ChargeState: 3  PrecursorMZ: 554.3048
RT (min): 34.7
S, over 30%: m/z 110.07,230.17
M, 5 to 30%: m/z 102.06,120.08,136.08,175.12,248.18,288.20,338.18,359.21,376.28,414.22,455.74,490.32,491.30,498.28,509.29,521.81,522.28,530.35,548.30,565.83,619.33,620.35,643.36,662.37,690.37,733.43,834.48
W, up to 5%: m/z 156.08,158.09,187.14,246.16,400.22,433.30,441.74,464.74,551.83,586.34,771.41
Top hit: [+229.1629]-EYPAHTLEDK[+229.1629] (very high, 99%)
Precursor mass error: +3.1 ppm
Cleavages seen: 9 of 9
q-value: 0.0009
Neutral mass: 1659.893 Da
Peak assignments:
  102.06 Imm-E
  110.07 Imm-H
  136.08 Imm-Y
  230.17 cleaved tag
  246.16 y2++
  359.21 b1
  376.28 y1
  414.22 b5++
  455.74 b6-H2O++
  464.74 b6++
  491.30 y2
  522.28 b2
  548.30 p-H2O+++
  619.33 b3
  620.35 y3
  662.37 a4
  690.37 b4
  733.43 y4
  834.48 y5

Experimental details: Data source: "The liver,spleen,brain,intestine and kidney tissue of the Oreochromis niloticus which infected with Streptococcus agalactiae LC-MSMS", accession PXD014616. The biological material was derived from Oreochromis niloticus niloticus. Recorded for this sample: fraction: 5. Cleavage enzyme: trypsin. Fragmentation: HCD; instrument: Q Exactive.